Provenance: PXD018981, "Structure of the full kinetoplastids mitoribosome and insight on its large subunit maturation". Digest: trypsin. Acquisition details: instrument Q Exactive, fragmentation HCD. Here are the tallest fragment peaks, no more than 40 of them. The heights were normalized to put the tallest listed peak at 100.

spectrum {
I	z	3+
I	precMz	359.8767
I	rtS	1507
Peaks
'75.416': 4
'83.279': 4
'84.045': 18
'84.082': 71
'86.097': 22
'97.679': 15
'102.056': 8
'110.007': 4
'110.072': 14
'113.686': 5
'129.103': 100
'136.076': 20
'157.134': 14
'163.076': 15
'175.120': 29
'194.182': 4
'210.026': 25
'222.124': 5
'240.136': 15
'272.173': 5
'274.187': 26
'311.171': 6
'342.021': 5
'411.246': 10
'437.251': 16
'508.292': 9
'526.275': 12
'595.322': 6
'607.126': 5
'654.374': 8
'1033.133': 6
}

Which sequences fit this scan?
(pyro)-QKALKDHVR [near certain, 99%]

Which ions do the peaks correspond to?
ion	m/z
a1	84.045
imm. K-NH3	84.082
imm. L/I	86.097
imm. H	110.072
y1	175.120
b2-H2O	222.124
b2	240.136
y2	274.187
b3	311.171
y3	411.246
y4	526.275
y5	654.374

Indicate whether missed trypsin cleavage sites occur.
missed=2; after K2 and K5.

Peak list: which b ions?
b2 and b3.

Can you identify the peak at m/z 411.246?
The peak at m/z 411.246 is assigned to y3, which represents the last 3 residues (HVR), charge 1+.

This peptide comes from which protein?
Uncharacterized protein (LtaPh_2800100, A0A640KJM6, Leishmania tarentolae), residues 456 to 464.